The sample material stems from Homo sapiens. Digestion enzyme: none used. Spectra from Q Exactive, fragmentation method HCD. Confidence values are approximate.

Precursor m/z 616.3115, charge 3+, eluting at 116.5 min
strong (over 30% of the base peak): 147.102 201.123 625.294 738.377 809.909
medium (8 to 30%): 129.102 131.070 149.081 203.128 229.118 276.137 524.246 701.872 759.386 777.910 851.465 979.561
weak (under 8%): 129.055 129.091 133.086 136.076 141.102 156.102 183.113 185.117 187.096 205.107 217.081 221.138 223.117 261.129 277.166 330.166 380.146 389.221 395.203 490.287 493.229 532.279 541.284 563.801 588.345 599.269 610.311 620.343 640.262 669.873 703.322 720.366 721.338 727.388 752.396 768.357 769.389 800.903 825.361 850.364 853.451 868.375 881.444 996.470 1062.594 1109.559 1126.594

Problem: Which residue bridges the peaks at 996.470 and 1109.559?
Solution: gap=113.089; residue=leucine or isoleucine (L/I); residue mass=113.084

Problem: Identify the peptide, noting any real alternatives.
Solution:
  DLTDYLM(ox)KILTERGY	near certain, 99%

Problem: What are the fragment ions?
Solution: y3 = 395.203 | y4 = 524.246 | y5 = 625.294 | y6 = 738.377 | y7 = 851.465 | y8 = 979.561 | y8 2+ = 490.287 | y9 = 1126.594 | y9 2+ = 563.801 | y10 2+ = 620.343 | y11 2+ = 701.872 | y12 2+ = 759.386 | y13 2+ = 809.909 | b2 = 229.118 | b3 = 330.166 | b6 = 721.338 | b7 = 868.375 | b8 = 996.470 | b9 = 1109.559 | y6-H2O = 720.366 | y9-CH4SO = 1062.594 | y10-CH4SO 2+ = 588.345 | y11-CH4SO 2+ = 669.873 | y12-CH4SO 2+ = 727.388 | y13-CH4SO 2+ = 777.910 | y13-H2O 2+ = 800.903 | b6-H2O = 703.322 | b7-H2O = 850.364 | a2 = 201.123 | p-H2O 3+ = 610.311 | internal TD = 217.081 | internal LM(ox) = 261.129 | internal M(ox)K = 276.137 | internal TDY = 380.146 | internal LM(ox)K = 389.221 | internal LTDY = 493.229 | imm(Y) = 136.076

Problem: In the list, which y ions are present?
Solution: y3, y4, y5, y6, y7, y8, y9, y10, y11, y12 and y13.

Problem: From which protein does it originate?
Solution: Actin, cytoplasmic 2 (ACTG1, P63261), residues 184 to 198 (not unique: other genes encoding it, 6).

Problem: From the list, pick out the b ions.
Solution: b2, b3, b6, b7, b8 and b9.